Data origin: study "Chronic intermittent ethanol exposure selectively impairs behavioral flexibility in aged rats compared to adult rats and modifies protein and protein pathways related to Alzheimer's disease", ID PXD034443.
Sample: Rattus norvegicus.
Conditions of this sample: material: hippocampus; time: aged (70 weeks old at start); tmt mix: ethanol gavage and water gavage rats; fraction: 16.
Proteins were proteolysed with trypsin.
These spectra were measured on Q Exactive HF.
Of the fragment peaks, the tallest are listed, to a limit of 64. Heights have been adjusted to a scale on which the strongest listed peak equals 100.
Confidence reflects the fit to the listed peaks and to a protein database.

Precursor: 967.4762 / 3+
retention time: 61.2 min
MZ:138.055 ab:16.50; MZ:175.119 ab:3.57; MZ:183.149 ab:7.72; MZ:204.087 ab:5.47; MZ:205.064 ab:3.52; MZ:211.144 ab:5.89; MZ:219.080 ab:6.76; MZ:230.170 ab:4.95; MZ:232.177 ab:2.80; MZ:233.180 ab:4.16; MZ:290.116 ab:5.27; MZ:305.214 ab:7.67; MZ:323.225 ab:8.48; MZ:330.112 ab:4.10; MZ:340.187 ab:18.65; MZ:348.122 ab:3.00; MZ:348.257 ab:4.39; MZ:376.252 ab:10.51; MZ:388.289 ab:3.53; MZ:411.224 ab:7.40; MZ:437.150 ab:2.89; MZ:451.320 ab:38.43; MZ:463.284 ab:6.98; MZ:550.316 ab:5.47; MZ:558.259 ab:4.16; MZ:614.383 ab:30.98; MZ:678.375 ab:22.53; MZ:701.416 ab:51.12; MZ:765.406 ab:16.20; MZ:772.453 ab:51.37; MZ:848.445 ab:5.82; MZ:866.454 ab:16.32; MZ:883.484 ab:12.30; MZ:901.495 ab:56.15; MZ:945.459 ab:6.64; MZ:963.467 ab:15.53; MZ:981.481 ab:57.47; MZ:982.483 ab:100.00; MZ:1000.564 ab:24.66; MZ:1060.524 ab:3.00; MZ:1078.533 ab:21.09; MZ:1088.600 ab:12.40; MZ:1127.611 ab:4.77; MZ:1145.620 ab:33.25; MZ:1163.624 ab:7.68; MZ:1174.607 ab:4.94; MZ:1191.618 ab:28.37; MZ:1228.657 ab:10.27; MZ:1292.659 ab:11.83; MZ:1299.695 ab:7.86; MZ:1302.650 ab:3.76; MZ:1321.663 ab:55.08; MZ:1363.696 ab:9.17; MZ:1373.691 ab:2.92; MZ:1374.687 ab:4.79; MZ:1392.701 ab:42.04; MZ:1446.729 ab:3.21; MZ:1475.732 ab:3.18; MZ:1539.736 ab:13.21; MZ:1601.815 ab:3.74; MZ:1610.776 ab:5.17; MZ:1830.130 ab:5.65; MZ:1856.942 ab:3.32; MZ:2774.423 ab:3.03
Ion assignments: 183.149 -> int PL-CO; 205.064 -> int M[Oxidation]G; 211.144 -> int PL; 219.080 -> int AM[Oxidation]; 290.116 -> int AM[Oxidation]A; 305.214 -> intact tag; 330.112 -> int EAM[Oxidation]-H2O; 340.187 -> int PLE; 348.122 -> int EAM[Oxidation]; 348.257 -> a1; 376.252 -> b1; 411.224 -> int PLEA; 437.150 -> int AM[Oxidation]AM[Oxidation]; 451.320 -> y1; 463.284 -> b2; 550.316 -> b3; 558.259 -> int PLEAM[Oxidation]; 614.383 -> y2; 678.375 -> b4; 701.416 -> y3; 765.406 -> b5; 772.453 -> y4; 848.445 -> b6-H2O; 866.454 -> b6; 883.484 -> y5-H2O; 901.495 -> y5; 963.467 -> b7-H2O; 981.481 -> b7; 1000.564 -> y6; 1060.524 -> b8-H2O; 1078.533 -> b8; 1163.624 -> a9; 1191.618 -> b9; 1302.650 -> b10-H2O; 1373.691 -> b11-H2O; 1374.687 -> b11-H2O+i
Potential peptides:
  [TMTpro]-ASSQSTDPLEAM[Oxidation]AM[Oxidation]GSVEASYK[TMTpro] 99%
Modified residues: a TMTpro tag on the N-terminus, oxidation on M12, oxidation on M14 and a TMTpro tag on K22 | Elemental formula: C109[13C]14H200N26[15N]4O45S2 | Bond coverage: 15 of 21 | Measured neutral mass: 2899.407 Da | Order taken from the database: E10-S16